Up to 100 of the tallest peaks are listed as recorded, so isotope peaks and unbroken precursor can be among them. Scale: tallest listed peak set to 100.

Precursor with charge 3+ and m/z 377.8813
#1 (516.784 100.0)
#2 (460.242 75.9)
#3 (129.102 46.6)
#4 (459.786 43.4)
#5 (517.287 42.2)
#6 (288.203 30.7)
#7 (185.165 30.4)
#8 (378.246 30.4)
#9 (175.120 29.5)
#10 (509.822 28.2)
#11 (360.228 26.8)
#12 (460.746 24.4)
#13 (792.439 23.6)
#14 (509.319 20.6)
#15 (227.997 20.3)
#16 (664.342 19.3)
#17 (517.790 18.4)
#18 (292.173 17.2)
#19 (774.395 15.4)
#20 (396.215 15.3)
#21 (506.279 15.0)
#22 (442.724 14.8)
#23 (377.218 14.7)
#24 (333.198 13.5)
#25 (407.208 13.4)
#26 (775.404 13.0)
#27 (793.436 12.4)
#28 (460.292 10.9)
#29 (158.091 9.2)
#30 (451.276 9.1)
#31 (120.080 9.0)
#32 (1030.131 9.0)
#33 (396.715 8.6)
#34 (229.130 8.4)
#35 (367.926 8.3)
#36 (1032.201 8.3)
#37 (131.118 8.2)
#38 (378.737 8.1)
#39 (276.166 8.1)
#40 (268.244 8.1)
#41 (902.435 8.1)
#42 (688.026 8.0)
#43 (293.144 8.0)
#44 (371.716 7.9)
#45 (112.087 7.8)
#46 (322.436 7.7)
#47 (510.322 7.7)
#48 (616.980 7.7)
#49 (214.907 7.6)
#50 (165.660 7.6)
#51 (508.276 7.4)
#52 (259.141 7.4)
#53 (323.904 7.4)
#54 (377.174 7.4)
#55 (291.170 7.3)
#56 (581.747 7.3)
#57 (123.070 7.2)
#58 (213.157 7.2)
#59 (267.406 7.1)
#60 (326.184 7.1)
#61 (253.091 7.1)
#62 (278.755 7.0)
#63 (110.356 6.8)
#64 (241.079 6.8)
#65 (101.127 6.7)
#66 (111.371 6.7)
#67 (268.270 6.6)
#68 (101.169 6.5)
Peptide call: VLQERVMTR, firm
PTMs: none
Calculated monoisotopic mass: 1130.6230 Da
Precursor error: -0.8 ppm
Explained intensity: 42%
Bond coverage: 7 of 8
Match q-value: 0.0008
From protein: Adenosine 3'-phospho 5'-phosphosulfate transporter 1 (SLC35B2, Q8TB61)
Position in protein: 128-136
Organism: Homo sapiens
Observed mass: 1130.622 Da
Fragment matches:
ion	m/z
y1	175.12
y2	276.17
y3	407.21
y4	506.28
y6++	396.22
y7++	460.24
y8++	516.78
b2	213.16
y1-NH3	158.09
y2-NH3	259.14
y6-NH3	774.40
y8-NH3++	508.28
a2	185.17
immonium R-NH3	112.09
y6++ iso1	396.72
y7++ iso1	460.75
y8++ iso1	517.29
y8++ iso2	517.79
y6-NH3 iso1	775.40

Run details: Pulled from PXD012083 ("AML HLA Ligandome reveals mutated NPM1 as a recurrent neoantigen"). Taxonomy: Homo sapiens. Sample conditions: material: peripheral blood mononuclear cells; clinical group: acute myeloid leukemia; extract: HLA-bound peptides (immunoprecipitation). No digest: the peptides were measured without adding a protease. Tandem mass spectra were obtained by HCD.